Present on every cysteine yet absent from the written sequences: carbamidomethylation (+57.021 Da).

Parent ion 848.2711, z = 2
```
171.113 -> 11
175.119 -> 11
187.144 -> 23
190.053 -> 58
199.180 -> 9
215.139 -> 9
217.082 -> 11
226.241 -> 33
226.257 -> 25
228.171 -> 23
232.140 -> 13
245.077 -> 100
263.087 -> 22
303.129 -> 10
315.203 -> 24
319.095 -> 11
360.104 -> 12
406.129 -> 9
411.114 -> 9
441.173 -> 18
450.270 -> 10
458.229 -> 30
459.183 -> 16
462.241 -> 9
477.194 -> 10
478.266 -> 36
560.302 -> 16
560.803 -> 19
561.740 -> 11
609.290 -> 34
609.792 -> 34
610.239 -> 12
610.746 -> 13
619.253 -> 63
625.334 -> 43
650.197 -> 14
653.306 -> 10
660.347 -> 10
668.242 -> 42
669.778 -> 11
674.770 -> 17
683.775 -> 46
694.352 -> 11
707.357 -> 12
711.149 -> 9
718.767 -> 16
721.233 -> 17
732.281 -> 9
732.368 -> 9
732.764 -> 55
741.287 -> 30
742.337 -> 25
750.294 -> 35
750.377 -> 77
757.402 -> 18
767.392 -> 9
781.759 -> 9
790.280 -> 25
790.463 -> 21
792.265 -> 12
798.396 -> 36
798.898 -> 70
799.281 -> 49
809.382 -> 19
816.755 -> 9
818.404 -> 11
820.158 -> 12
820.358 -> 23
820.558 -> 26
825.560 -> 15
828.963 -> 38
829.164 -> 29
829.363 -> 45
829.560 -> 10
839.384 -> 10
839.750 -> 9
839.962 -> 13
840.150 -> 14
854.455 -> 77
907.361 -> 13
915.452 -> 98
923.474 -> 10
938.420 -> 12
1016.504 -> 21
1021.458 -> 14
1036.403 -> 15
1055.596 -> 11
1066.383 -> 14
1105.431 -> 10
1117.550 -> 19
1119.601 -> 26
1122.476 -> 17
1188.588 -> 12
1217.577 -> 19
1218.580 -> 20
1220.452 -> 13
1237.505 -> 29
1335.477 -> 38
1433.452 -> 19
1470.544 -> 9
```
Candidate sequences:
* KVSYFS(ph)DES(ph)DDED 99%
Mods: phosphorylation on S6 and phosphorylation on S9 | Theoretical neutral mass: 1694.5274 Da | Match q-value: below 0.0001 | Precursor neutral mass: 1694.528 Da
Fragment matches: 228.171: b_2, 245.077: y_2-H2O, 263.087: y_2, 315.203: b_3, 360.104: y_3-H2O, 450.270: a_4, 478.266: b_4, 625.334: b_5, 668.242: b_11-H3PO4^2+, 694.352: b_6-H3PO4, 732.764: b_12-H3PO4^2+, 781.759: b_12^2+, 799.281: prec-H3PO4^2+, 809.382: b_7-H3PO4, 839.750: prec-NH3^2+, 907.361: b_7, 938.420: b_8-H3PO4, 1036.403: b_8, 1105.431: b_9-H3PO4, 1220.452: b_10-H3PO4, 1335.477: b_11-H3PO4, 1433.452: b_11

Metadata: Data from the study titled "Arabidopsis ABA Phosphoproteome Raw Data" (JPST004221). Sample species: Arabidopsis thaliana. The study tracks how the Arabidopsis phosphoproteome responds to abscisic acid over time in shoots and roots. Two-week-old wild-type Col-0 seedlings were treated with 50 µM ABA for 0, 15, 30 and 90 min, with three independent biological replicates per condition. The protease here was trypsin. Instrument = Q Exactive; fragmentation = HCD.